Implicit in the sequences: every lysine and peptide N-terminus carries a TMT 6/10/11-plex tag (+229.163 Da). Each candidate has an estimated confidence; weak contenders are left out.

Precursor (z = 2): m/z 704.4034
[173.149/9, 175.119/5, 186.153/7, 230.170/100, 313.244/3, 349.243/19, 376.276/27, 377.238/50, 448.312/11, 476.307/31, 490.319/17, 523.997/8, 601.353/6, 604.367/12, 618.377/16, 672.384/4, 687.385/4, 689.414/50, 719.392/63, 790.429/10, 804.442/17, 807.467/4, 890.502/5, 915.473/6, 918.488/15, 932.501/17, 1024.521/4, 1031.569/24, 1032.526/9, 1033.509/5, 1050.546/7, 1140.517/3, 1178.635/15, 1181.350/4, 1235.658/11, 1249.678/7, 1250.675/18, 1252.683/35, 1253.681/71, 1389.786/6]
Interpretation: FVQDAQNK 0.99
Modifications: only the fixed ones
Monoisotopic mass: 1406.7924 Da
Mass error: -0.1 ppm
Source protein: Inositol polyphosphate-5-phosphatase F (INPP5F, A0A8I3P4E4)
Protein positions: 977-984
Explained peaks: [(230.170, "tag ion"), (349.243, "a1"), (376.276, "y1"), (377.238, "b1"), (448.312, "a2"), (476.307, "b2"), (490.319, "y2"), (601.353, "y3-NH3"), (604.367, "b3"), (618.377, "y3"), (672.384, "y4-NH3"), (689.414, "y4"), (719.392, "b4"), (790.429, "b5"), (804.442, "y5"), (915.473, "y6-NH3"), (918.488, "b6"), (932.501, "y6"), (1031.569, "y7"), (1032.526, "b7")]

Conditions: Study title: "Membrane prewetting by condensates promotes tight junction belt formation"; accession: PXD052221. The sample was sourced from Canis lupus familiaris. The sample: strain: MDCK-II. Peptides were produced with trypsin as the protease. MS/MS acquired on Orbitrap Fusion Lumos.